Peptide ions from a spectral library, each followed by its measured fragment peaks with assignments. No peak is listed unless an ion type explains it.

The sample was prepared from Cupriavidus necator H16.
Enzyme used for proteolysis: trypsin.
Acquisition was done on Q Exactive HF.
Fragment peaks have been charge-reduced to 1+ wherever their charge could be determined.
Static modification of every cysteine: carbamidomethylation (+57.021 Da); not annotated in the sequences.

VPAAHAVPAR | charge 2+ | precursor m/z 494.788
110.072;615 Imm-H
115.087;180 internal AA-CO
141.102;391 internal PA-CO
143.081;85 internal AA
169.097;500 internal PA
169.134;422 a2
175.119;500 y1
181.108;175 internal AH-CO
197.129;418 b2
209.104;318 internal AH
240.134;442 internal PAA
250.155;96 b3-H2O
268.166;157 b3
280.140;163 internal AAH
308.174;105 internal HAV
326.183;231 y3-NH3
339.203;107 b4
343.209;414 y3
377.191;147 internal PAAH
442.278;380 y4
445.250;108 y9++
448.232;93 internal PAAHA
513.315;999 y5
547.298;137 b6
650.376;481 y6
721.409;333 y7
792.445;455 y8
889.504;69 y9
How sure: high

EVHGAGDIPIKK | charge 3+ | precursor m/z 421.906
110.072;268 Imm-H
129.102;999 y1-H2O
130.087;113 y1-NH3
147.113;211 y1
201.124;113 a2
257.197;60 y2-H2O
275.207;162 y2
339.239;78 internal PIK
348.169;55 b3-H2O
366.180;74 b3
388.294;52 y3
485.342;223 y4
494.241;47 b5
666.287;135 b7
How sure: high

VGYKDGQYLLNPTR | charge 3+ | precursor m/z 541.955
101.071;61 Imm-Q
129.102;426 a2
136.076;999 Imm-Y
157.097;34 b2
171.112;28 internal PT-CO
175.119;200 y1
181.098;28 internal PT-H2O
199.107;31 internal PT
228.134;39 internal LN
292.167;24 a3
301.114;61 internal DGQ
356.193;104 y3-NH3
373.219;293 y3
429.211;65 internal KDGQ
464.174;26 internal DGQY
470.236;87 y4-NH3
487.262;380 y4
600.347;445 y5
713.430;79 y6
911.427;109 b8
How sure: high